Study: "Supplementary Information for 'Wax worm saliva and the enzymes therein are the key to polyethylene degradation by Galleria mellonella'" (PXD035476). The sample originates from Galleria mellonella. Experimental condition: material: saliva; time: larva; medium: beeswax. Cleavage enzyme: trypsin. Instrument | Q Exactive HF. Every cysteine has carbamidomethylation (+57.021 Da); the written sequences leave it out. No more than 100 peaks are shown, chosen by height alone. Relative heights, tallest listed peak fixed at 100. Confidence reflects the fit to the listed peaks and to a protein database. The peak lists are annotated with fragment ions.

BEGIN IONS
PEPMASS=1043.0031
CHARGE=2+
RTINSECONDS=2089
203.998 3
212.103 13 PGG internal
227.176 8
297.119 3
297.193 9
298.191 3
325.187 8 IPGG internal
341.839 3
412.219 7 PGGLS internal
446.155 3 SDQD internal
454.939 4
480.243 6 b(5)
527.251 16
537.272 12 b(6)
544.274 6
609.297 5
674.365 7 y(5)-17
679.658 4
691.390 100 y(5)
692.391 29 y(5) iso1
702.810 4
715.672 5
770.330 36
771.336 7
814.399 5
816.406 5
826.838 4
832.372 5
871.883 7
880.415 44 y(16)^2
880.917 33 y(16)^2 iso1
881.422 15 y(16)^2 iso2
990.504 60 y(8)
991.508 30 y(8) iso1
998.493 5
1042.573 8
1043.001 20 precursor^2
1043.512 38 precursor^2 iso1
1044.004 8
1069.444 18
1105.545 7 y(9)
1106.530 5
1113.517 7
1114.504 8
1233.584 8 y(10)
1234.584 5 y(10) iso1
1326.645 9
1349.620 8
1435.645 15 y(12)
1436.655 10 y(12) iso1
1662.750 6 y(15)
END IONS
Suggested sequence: [-17.0265]-QTIPGGLSDQDPSDPQYKR
Confidence in the match: 0.99
PTMs: cyclisation to pyroglutamate on the N-terminus
Calculated monoisotopic mass: 2083.9811 Da
Precursor mass error: +5.1 ppm
Matched intensity: 69%
Bond coverage: 9 of 18
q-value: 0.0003
Source protein: LOW QUALITY PROTEIN: uncharacterized protein LOC113519879 (LOC113519879, A0ABM3MZ11)